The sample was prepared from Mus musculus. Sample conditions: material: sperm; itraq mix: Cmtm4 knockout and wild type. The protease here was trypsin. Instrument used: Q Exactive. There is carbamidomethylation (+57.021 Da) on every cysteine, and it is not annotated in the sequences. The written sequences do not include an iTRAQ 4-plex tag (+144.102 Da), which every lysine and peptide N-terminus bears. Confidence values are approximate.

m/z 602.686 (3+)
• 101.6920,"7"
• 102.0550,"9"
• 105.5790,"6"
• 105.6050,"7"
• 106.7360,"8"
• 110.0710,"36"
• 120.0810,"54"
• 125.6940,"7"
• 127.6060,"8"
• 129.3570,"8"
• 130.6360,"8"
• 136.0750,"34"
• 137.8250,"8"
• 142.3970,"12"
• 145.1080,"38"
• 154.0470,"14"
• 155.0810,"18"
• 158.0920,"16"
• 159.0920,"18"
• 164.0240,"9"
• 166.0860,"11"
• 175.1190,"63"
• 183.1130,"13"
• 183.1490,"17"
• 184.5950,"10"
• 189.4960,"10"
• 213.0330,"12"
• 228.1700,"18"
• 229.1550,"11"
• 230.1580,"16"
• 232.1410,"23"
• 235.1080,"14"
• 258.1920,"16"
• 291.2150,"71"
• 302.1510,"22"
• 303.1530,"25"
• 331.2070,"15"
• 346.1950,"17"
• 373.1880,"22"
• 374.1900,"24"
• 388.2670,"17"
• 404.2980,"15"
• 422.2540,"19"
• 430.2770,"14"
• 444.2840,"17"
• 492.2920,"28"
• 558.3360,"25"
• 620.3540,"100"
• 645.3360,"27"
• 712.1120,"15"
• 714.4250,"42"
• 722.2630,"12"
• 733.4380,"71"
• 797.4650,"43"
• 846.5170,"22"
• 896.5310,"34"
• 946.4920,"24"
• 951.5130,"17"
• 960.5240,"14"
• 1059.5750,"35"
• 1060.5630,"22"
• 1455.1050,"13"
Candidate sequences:
- YLAQIIVM[+15.9949]GVQVVGR, probability 98%
PTMs: oxidation on M8
Formula: C79[13C]3H140N21[15N]O21S
Explained intensity: 42%
Cleavages seen: 10 of 14
Protein: Mitochondrial import inner membrane translocase subunit TIM16 (Pam16, Q9CQV1)
Protein positions: 4-18
Organism: Mus musculus
Measured neutral mass: 1805.036 Da
Labelled peaks:
175.1190	y1
232.1410	y2
331.2070	y3
430.2770	y4
558.3360	y5
714.4250	y7
960.5240	y9
492.2920	b3
620.3540	b4
733.4380	b5
846.5170	b6
158.0920	y1-NH3
797.4650	y8-CH4SO
896.5310	y9-CH4SO
136.0750	imm Y
145.1080	tag ion